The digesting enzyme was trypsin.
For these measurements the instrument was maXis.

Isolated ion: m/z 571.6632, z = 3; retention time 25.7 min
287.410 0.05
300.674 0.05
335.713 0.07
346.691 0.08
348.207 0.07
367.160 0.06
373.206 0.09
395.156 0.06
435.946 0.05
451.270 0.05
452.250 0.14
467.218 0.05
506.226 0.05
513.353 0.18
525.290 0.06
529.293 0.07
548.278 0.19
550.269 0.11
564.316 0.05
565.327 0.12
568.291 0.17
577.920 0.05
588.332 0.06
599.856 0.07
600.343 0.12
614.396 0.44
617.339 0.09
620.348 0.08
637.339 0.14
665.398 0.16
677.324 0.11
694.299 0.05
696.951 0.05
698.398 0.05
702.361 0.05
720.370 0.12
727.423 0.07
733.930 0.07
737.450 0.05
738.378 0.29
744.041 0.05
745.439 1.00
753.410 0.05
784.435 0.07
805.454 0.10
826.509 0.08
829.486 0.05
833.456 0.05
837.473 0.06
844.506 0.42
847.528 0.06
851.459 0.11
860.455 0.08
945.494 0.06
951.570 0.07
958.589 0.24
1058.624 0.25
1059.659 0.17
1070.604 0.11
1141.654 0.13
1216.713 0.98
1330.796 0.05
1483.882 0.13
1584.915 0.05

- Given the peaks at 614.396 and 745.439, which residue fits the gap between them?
  A difference of 131.043 is observed; it matches methionine (M), residue mass 131.040.

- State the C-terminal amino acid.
  K = lysine.

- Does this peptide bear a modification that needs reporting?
  No, none to report.

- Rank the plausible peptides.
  {"QTGPISATLVMTRPIK": 0.99}

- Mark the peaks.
  367.160 b4-NH3+, 373.206 ISAT internal, 513.353 y4+, 599.856 y11-H2O++, 600.343 y11-NH3++, 614.396 y5+, 637.339 b7-H2O+, 665.398 y12++, 727.423 y6-H2O+, 733.930 y14-NH3++, 738.378 b8-H2O+, 745.439 y6+, 784.435 y15-NH3++, 826.509 y7-H2O+, 844.506 y7+, 851.459 b9-H2O+, 1058.624 y9+, 1216.713 y11+, 1483.882 y14+, 1584.915 y15+

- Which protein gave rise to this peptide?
  Fibulin-5 (FBLN5, Q9UBX5), residues 396 to 411.

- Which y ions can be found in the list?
  y4, y5, y6, y7, y9, y11, y12, y14 and y15.

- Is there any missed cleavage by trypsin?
  No missed cleavages.